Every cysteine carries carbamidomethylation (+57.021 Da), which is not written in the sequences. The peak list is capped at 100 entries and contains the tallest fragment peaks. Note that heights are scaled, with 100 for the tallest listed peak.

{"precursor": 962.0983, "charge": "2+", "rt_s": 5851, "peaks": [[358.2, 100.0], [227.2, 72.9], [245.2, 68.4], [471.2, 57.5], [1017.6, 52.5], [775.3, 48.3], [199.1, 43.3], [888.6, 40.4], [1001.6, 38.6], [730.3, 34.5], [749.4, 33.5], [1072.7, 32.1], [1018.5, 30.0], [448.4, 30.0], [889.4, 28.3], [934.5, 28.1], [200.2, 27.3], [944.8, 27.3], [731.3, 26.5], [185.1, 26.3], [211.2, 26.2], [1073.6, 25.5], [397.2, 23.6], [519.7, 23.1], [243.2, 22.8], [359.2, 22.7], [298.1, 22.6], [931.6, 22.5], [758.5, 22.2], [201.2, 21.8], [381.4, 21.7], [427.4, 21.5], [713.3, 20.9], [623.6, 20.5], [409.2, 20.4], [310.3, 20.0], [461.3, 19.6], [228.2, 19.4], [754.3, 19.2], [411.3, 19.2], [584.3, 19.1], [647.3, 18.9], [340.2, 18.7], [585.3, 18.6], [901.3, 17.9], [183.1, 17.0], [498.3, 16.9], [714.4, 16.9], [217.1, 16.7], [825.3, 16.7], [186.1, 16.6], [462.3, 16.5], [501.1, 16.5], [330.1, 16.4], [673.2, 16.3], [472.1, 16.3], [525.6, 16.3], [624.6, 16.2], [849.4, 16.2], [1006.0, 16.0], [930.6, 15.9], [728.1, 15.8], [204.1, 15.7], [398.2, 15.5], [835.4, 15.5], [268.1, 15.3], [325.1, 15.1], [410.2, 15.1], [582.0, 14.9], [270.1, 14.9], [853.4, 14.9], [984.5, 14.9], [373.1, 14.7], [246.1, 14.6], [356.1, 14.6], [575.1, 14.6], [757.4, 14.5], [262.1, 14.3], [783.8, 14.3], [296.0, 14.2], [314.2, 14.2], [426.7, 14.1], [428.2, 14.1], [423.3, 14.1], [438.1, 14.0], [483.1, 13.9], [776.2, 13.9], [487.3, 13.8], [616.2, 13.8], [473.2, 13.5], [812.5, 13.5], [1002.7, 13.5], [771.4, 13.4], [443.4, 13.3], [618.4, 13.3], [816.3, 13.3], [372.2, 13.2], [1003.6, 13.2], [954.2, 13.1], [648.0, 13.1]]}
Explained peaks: 199.1: a2; 204.1: y2; 227.2: b2; 243.2: y3-H2O; 340.2: b3; 409.2: b4-H2O; 427.4: b4; 461.3: y5; 730.3: y8; 749.4: y16 2+; 888.6: b9-H2O; 889.4: b9-H2O isotope; 930.6: y10; 1017.6: y11; 1018.5: y11 isotope
Peptide: ILLSPLVVASSLGLVSLGGK
Certainty: confident
Not ruled out: none in contention
Molecular formula: C89H159N21O25; Error: +0.2 ppm; Matched intensity: 21%; Bonds covered: 8 of 19; From protein: Serpin H1 (Serpinh1, P19324); Position in protein: 66-85; Taxon: Mus musculus; Measured neutral mass: 1922.182 Da; Peptide ends: one end was not made by the enzyme

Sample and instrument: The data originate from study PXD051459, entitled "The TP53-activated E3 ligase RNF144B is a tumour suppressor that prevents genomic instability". The sample was prepared from Mus musculus. Experimental condition: material: oncogene-expressing (E1A, HRas G12V) mouse embryonic fibroblasts; genotype: control shRNA (Renilla); medium: DMEM with 10% FBS. Proteins were proteolysed with trypsin. MS instrument: Orbitrap Eclipse | fragmentation: HCD. Fragments were measured at unit resolution, so match them within 0.5 m/z.